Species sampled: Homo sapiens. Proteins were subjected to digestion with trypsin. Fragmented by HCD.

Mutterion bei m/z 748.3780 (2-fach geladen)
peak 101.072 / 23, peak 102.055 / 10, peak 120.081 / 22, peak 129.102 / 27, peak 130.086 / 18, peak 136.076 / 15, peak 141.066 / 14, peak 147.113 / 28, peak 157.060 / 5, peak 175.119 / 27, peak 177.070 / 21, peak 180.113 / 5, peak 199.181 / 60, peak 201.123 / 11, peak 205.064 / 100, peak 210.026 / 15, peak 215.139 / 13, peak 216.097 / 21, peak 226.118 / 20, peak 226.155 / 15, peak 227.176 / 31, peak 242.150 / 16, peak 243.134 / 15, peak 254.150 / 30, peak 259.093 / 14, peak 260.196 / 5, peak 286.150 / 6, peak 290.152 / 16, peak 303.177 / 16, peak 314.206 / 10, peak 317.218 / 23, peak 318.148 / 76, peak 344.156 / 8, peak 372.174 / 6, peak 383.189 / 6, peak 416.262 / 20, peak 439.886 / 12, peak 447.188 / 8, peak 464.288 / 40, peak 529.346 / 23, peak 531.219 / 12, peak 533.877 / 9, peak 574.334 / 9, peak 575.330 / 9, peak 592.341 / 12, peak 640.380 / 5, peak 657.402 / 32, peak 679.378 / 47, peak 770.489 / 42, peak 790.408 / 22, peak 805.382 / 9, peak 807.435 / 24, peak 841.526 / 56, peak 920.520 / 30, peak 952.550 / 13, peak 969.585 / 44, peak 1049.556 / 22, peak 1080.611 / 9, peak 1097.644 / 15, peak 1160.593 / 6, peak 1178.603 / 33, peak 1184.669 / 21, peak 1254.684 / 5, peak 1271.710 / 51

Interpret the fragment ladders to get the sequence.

The precursor ion at m/z 748.3780 carries charge 2+, so its neutral mass is 1494.741 Da.

y ions in order from the C-terminus, measured from water plus a proton (19.018):
y1 147.113: +128.095 = K
y2 260.196: +113.083 = L/I
y3 317.218: +57.022 = G
y4 464.288: +147.070 = F
y5 592.341: +128.053 = Q
y6 679.378: +87.037 = S
y7 807.435: +128.057 = Q
y8 920.520: +113.085 = L/I
y9 1049.556: +129.036 = E
y10 1178.603: +129.047 = E
From the last y ion to the whole peptide (MH+): 317.15 = an unassigned stretch

b ions in order from the N-terminus, measured from a proton (1.007):
b2 205.064: +204.057 = possibly G + M(+15.99)
b3 318.148: +113.084 = L/I
b4 447.188: +129.040 = E

Putting the steps together: [204.057]LEELQSQFGLK. This is not a full sequence. Mass does not tell L from I, so L stands for either.

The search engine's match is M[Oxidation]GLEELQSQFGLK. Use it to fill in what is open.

- M[Oxidation]G: calculated 204.057, observed 204.057
The whole peptide comes to 1494.739 Da, against 1494.741 measured.

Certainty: very high
Fragment annotation: immonium Q at 101.07; immonium E at 102.06; immonium F at 120.08; y1-H2O at 129.10; y1-NH3 at 130.09; b2-CH4SO at 141.07; y1 at 147.11; a2 at 177.07; b2 at 205.06; internal LE-CO at 215.14; internal QS at 216.10; internal LQ at 242.15; internal LE at 243.13; b3-CH4SO at 254.15; internal EE at 259.09; y2 at 260.20; a3 at 290.15; y3 at 317.22; b3 at 318.15; internal QSQ at 344.16; internal LEE at 372.17; b4-CH4SO at 383.19; b4 at 447.19; y4 at 464.29; y5 at 592.34; y6 at 679.38; y7-NH3 at 790.41; y7 at 807.44; y8 at 920.52; y9 at 1049.56; y10-H2O at 1160.59; y10 at 1178.60